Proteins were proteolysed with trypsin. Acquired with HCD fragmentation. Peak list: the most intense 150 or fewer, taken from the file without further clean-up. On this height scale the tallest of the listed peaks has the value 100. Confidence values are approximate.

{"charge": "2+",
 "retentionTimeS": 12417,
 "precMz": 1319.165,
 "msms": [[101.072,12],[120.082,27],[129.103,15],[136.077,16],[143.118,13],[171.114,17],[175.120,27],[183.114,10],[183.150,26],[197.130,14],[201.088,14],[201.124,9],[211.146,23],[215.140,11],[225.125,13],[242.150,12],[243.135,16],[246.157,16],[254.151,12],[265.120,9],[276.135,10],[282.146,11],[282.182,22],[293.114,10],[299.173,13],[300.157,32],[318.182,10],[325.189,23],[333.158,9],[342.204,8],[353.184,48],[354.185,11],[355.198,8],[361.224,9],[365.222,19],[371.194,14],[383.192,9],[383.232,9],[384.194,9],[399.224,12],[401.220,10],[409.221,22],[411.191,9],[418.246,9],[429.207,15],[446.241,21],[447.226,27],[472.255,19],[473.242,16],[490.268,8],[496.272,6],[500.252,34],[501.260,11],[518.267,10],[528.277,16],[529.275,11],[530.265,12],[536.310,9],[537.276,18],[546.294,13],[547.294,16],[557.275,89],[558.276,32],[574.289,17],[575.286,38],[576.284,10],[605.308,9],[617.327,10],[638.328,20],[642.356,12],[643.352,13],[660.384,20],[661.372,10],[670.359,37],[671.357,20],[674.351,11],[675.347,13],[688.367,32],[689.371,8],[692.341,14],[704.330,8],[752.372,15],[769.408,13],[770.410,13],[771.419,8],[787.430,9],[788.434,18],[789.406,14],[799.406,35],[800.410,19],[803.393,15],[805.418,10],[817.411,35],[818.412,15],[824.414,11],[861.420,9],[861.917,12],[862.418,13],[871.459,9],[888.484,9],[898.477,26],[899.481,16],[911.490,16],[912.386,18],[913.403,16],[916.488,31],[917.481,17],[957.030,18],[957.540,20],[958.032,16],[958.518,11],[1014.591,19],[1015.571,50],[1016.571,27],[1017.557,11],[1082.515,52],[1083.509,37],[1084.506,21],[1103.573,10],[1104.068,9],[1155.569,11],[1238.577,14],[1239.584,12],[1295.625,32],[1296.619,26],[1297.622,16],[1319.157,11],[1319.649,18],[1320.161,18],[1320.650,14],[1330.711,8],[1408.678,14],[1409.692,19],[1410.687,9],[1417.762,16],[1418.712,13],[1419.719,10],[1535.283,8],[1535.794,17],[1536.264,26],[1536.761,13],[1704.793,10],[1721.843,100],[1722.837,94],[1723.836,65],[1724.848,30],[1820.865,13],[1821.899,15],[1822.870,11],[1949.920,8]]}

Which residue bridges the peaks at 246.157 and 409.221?
The gap amounts to 163.064; the matching residue is tyrosine (Y) at residue mass 163.063.

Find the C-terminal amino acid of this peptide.
The residue is arginine (R).

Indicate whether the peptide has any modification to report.
Yes. On the peptide: deamidation on Q8 and carbamidomethylation on C19.

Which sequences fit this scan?
ELGAFGLQ[+0.9840]VPSELGGVGLC[+57.0215]NTQYAR
ID confidence: near certain, 99%

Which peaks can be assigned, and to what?
175.120 (y1) | 246.157 (y2) | 409.221 (y3) | 537.276 (y4) | 638.328 (y5) | 752.372 (y6) | 1082.515 (y9) | 1295.625 (y12) | 1721.843 (y16) | 861.420 (y16++) | 1949.920 (y18) | 243.135 (b2) | 300.157 (b3) | 371.194 (b4) | 518.267 (b5) | 575.286 (b6) | 688.367 (b7) | 817.411 (b8) | 916.488 (b9) | 1704.793 (y16-NH3) | 225.125 (b2-H2O) | 282.146 (b3-H2O) | 353.184 (b4-H2O) | 500.252 (b5-H2O) | 557.275 (b6-H2O) | 670.359 (b7-H2O) | 799.406 (b8-H2O) | 898.477 (b9-H2O) | 215.140 (a2) | 490.268 (a5) | 888.484 (a9) | 1319.157 (p++) | 143.118 (int LG-CO) | 171.114 (int LG) | 197.130 (int VP) | 242.150 (int LGA) | 276.135 (int GAF) | 318.182 (int FGL) | 333.158 (int GAFG) | 342.204 (int LQ[+0.9840]V) | 399.224 (int GLQ[+0.9840]V) | 447.226 (int FGLQ[+0.9840]) | 101.072 (imm Q) | 120.082 (imm F) | 136.077 (imm Y) | 354.185 (b4-H2O iso1) | 501.260 (b5-H2O iso1) | 558.276 (b6-H2O iso1) | 671.357 (b7-H2O iso1) | 689.371 (b7 iso1) | 800.410 (b8-H2O iso1) | 818.412 (b8 iso1) | 861.917 (y16++ iso1) | 862.418 (y16++ iso2) | 899.481 (b9-H2O iso1) | 1083.509 (y9 iso1) | 1084.506 (y9 iso2) | 1296.619 (y12 iso1) | 1297.622 (y12 iso2) | 1319.649 (p++ iso1) | 1320.161 (p++ iso2) | 1722.837 (y16 iso1) | 1723.836 (y16 iso2) | 1724.848 (y16 iso3)

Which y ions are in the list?
y1, y2, y3, y4, y5, y6, y9, y12, y16 and y18.

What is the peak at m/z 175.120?
That's y1 at m/z 175.120, in other words the last residue (R), charge 1+.

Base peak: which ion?
For m/z 1721.843, the assignment is y16: the last 16 residues (PSELGGVGLCNTQYAR), charge 1+.

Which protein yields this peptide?
Very long-chain specific acyl-CoA dehydrogenase, mitochondrial (ACADVL, P49748), residues 138 to 162.